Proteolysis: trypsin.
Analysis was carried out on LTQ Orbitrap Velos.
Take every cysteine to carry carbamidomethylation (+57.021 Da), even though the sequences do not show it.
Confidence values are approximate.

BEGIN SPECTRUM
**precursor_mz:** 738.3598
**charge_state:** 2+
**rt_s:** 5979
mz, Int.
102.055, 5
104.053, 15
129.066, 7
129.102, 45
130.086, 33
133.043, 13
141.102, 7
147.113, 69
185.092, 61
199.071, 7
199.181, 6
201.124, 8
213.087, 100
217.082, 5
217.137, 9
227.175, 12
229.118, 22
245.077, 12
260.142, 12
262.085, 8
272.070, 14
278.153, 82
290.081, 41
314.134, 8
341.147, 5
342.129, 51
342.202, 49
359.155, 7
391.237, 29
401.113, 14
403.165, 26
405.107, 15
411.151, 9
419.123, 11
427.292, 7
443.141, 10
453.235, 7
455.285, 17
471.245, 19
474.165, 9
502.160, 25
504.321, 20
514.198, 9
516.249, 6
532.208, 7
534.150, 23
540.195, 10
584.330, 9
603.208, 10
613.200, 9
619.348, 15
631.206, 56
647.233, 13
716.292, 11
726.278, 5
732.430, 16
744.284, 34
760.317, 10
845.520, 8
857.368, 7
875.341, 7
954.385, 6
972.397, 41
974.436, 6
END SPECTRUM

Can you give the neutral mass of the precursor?
Neutral mass = 2 × (m/z − 1.00728) = 1474.705 Da.

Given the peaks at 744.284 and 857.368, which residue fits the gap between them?
For a gap of 113.084, the match is leucine or isoleucine (L/I), with residue mass 113.084.

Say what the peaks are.
* 147.11 = y1 +K
* 278.15 = y2 +M
* 391.24 = y3 +I
* 504.32 = y4 +I
* 619.35 = y5 +D
* 732.43 = y6 +L
* 845.52 = y7 +I
* 213.09 = b2 +PD
* 342.13 = b3 +E
* 502.16 = b4 +C
* 631.21 = b5 +E
* 744.28 = b6 +I
* 857.37 = b7 +L
* 972.40 = b8 +D
* 129.10 = y1-H2O
* 130.09 = y1-NH3
* 260.14 = y2-H2O
* 726.28 = b6-H2O
* 954.39 = b8-H2O
* 185.09 = a2
* 314.13 = a3
* 474.17 = a4
* 603.21 = a5
* 716.29 = a6
* 199.18 = internal-IL-CO
* 201.12 = internal-LD-CO
* 217.08 = internal-DE-CO
* 227.18 = internal-IL
* 229.12 = internal-LD
* 245.08 = internal-DE
* 262.09 = internal-EC-CO
* 272.07 = internal-EC-H2O
* 290.08 = internal-EC
* 342.20 = internal-ILD
* 401.11 = internal-ECE-H2O
* 403.17 = internal-CEI
* 405.11 = internal-DEC
* 419.12 = internal-ECE
* 455.29 = internal-ILDI
* 471.25 = internal-EILD
* 516.25 = internal-CEIL
* 532.21 = internal-ECEI
* 534.15 = internal-DECE
* 102.06 = imm. E
* 104.05 = imm. M
* 133.04 = imm. C(cam)

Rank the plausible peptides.
PDECEILDIIMK - 99%

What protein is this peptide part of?
Collagen alpha-1(VI) chain (Col6a1, Q04857), residues 590 to 601.

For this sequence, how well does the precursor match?
The calculated value is m/z 738.3597, and the resulting error is +0.2 ppm.

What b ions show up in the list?
b2, b3, b4, b5, b6, b7 and b8.

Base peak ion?
m/z 213.087, ion b2, the first 2 residues (PD), charge 1+.